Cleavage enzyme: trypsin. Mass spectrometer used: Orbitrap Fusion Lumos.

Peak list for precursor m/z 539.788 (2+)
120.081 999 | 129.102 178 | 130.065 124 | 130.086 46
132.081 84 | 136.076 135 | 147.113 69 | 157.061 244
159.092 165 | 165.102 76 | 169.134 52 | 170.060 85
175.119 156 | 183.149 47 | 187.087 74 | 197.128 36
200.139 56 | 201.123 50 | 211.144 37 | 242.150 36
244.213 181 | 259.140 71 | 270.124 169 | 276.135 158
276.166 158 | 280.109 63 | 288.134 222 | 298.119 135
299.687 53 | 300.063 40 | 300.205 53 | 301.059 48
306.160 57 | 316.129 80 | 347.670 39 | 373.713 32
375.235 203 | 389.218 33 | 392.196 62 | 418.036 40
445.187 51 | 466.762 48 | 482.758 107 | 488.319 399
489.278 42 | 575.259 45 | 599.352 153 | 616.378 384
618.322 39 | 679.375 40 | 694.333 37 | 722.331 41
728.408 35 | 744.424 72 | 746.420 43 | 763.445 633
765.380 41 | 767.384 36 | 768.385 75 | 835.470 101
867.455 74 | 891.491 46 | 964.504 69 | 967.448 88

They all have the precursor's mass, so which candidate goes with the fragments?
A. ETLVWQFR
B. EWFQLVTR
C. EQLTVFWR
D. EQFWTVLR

The peptide is EWFQLVTR (B). Per candidate, the matched b and y ions number 1 for A, 7 for B, 1 for C and 2 for D.

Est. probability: 0.99
Peaks accounted for: 120.08 Imm-F | 763.45 y6 | 488.32 y4 | 616.38 y5 | 288.13 a2 | 375.24 y3 | 159.09 Imm-W | 276.17 y2 | 276.14 int FQ | 175.12 y1 | 599.35 y5-NH3 | 298.12 b2-H2O | 316.13 b2 | 259.14 y2-NH3 | 299.69 y5-H2O++ | 445.19 b3-H2O | 201.12 int VT | 746.42 y6-NH3 | 242.15 int QL | 389.22 int FQL | 373.71 y6-NH3++